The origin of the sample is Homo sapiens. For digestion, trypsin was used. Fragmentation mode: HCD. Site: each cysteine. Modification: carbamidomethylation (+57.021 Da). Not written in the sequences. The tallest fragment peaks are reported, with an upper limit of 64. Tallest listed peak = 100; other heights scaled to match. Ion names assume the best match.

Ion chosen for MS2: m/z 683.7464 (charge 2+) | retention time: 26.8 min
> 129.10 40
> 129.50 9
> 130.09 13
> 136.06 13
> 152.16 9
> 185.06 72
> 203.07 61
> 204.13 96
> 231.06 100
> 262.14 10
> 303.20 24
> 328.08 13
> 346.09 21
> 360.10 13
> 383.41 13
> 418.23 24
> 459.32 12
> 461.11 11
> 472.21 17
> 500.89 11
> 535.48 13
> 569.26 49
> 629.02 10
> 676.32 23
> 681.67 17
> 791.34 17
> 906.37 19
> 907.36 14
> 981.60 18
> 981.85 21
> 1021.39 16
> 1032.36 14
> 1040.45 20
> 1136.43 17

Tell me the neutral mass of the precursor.
It is 1365.478 Da, since (m/z − 1.00728) × 2 gives that value.

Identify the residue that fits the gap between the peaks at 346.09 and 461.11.
A residue mass of 115.03, that of aspartate (D), matches the observed gap of 115.02.

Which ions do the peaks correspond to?
129.10 y1-H2O; 130.09 y1-NH3; 203.07 a2; 204.13 y2; 231.06 b2; 303.20 y3; 328.08 b3-H2O; 346.09 b3; 418.23 y4; 461.11 b4; 676.32 y6; 791.34 y7; 906.37 y8; 1021.39 y9; 1136.43 y10

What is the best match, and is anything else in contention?
DDDDDDEEDVGK (99%)

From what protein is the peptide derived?
Protein MAK16 homolog (MAK16, Q9BXY0), residues 206 to 217.

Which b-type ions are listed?
b2, b3 and b4.

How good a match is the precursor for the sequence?
Expected m/z 683.7419; deviation +6.6 ppm.